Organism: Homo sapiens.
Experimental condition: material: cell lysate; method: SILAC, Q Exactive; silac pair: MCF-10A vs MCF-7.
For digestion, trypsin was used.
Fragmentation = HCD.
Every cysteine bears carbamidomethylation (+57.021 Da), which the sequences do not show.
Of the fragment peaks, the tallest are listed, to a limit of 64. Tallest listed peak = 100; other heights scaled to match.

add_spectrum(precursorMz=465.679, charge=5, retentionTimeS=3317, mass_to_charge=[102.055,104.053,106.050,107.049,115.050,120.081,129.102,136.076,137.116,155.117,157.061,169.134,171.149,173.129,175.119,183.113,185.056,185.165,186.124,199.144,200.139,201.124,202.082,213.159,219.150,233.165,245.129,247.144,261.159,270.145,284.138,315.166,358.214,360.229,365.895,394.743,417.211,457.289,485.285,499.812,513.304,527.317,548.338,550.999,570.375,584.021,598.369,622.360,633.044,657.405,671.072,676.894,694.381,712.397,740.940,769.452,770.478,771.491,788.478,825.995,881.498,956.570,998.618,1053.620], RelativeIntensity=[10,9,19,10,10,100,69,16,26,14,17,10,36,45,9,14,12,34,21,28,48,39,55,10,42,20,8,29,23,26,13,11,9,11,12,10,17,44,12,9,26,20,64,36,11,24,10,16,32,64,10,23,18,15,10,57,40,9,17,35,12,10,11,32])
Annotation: 120.081: imm F | 129.102: y1-18 | 173.129: a2 | 183.113: b2-18 | 185.165: int VI-28 | 186.124: y2-18 | 201.124: b2 | 202.082: int SN | 213.159: int VI | 219.150: int FV-28 | 233.165: int IF-28 | 247.144: int FV | 261.159: int IF | 284.138: int PW | 315.166: b3 | 360.229: int IFV | 457.289: y4 | 513.304: y14^3 | 527.317: y9^2 | 550.999: y15^3 | 570.375: y5 | 584.021: y16^3 | 633.044: y17^3 | 657.405: y6 | 676.894: y12^2 | 740.940: y13^2 | 769.452: y14^2 | 825.995: y15^2 | 956.570: y8 | 1053.620: y9
Peptide: LSNIFVIGKGNKPWISLPRGK
Posterior probability: 99%
Modifications: none
Calculated mass: 2323.3529 Da
Explained intensity: 62%
Backbone bonds with an ion: 13 of 20